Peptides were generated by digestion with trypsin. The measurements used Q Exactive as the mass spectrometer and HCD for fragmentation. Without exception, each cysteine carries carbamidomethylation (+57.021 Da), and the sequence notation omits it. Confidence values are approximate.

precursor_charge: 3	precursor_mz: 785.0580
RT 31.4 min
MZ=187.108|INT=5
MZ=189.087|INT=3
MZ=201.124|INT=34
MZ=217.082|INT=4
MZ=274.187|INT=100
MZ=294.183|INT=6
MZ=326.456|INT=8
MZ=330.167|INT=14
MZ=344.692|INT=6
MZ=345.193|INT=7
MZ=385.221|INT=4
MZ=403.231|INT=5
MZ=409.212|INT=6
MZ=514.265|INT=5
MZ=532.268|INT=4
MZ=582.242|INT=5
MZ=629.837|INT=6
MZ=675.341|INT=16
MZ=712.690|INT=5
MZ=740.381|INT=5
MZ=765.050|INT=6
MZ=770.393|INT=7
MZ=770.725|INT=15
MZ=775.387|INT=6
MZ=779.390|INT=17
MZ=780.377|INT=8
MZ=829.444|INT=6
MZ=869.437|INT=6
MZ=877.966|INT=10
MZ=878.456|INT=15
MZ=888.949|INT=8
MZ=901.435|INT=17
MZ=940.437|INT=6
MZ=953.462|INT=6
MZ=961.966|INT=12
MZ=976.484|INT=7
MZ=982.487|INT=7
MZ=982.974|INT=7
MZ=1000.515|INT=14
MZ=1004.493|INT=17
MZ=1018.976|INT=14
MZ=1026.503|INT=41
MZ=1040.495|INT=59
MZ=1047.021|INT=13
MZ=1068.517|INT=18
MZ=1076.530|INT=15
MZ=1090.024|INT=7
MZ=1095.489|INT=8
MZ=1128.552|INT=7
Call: SLETENSALQLQVTEREEVR with a sodium ion in place of a proton (+21.982 Da) (unlocalised) (confidence 90%)
Protein: Lamin-B1 (LMNB1, P20700)
Residues: 52-71
Precursor neutral mass: 2352.152 Da
Ions assigned: b2+ = 201.124 | y2+ = 274.187 | b3+ = 330.167 | y5++ = 344.692 | y3-H2O+ = 385.221 | y3+ = 403.231 | y6++ = 409.212 | y4-H2O+ = 514.265 | y4+ = 532.268 | b5+ = 582.242 | y10++ = 629.837 | y17+++ = 675.341 | precursor-NH3+++ = 779.390 | y14++ = 829.444 | y15-NH3++ = 877.966 | y7-NH3+ = 901.435 | y16-NH3++ = 953.462 | y16++ = 961.966 | y8-NH3+ = 1000.515 | b18++ = 1040.495 | y18-NH3++ = 1068.517 | b19++ = 1090.024 | b10+ = 1095.489 | y9-NH3+ = 1128.552